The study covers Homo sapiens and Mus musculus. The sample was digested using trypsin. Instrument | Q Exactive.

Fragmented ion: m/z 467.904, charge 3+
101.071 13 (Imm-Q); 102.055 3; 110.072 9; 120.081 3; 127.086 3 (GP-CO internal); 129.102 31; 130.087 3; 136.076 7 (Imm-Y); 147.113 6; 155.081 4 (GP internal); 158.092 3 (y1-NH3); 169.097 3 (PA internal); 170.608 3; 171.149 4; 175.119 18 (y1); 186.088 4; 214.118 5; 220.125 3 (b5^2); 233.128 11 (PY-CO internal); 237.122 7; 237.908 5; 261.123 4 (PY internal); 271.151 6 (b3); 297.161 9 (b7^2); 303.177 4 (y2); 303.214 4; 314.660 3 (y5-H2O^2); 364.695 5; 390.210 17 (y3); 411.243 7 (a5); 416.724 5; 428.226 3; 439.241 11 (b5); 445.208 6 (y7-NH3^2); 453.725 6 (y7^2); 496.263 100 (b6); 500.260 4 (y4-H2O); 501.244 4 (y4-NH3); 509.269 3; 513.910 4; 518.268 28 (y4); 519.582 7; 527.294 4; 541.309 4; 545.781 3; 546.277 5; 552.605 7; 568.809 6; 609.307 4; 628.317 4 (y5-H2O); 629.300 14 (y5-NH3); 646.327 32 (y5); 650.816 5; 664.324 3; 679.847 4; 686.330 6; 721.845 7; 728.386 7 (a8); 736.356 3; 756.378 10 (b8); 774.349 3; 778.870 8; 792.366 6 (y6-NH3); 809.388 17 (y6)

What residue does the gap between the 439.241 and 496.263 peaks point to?
The step is 57.022; glycine (G) has residue mass 57.021 and matches it.

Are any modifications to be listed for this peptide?
No modification to report.

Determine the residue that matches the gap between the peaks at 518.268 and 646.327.
The gap amounts to 128.059; the matching residue is glutamine (Q) at residue mass 128.059.

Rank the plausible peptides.
RGGPAGPYQQSQR, probability 99%